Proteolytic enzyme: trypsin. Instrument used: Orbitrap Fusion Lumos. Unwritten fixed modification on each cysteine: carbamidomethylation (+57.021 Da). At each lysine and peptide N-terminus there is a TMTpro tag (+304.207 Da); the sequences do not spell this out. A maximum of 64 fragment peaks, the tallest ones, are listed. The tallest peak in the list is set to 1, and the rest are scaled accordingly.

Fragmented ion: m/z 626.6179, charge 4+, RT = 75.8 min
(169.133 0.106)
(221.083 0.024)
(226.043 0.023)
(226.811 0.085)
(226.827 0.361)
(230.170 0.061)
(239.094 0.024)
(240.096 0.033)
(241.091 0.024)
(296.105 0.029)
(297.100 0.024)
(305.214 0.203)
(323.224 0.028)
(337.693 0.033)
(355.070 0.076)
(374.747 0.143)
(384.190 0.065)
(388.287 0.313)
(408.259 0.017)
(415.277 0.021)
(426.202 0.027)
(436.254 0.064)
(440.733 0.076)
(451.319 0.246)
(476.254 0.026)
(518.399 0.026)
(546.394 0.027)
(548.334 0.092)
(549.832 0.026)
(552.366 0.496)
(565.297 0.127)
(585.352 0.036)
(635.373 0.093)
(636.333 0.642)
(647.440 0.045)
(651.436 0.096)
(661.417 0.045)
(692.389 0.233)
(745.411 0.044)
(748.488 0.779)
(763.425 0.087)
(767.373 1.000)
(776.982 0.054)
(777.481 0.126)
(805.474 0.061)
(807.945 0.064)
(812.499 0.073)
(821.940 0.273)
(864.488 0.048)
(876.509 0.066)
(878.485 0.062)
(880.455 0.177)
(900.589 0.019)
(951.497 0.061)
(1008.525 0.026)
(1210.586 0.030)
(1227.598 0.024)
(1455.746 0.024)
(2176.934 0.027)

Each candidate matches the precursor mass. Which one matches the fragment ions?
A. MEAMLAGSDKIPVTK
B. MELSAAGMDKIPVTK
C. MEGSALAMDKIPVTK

(A)
Tally of matched b and y ions: 18 for A, 11 for B and 11 for C.

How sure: firm
Fragment ions: y1 +K (451.319), y2 +T (552.366), y3 +V (651.436), y4 +P (748.488), y4 2+ (374.747), y6 2+ +KI (647.440), y9 2+ +GSD (776.982), y10 2+ +A (812.499), b1 +M (436.254), b2 +E (565.297), b3 +A (636.333), b4 +M (767.373), b5 +L (880.455), b6 +A (951.497), b7 +G (1008.525), b9 +SD (1210.586), b10 2+ +K (821.940), b11 2+ +I (878.485), a1 (408.259), internal KI-CO (518.399), internal KI (546.394), internal DK (548.334), internal DKI (661.417), internal GSDK (692.389), intact tag (305.214)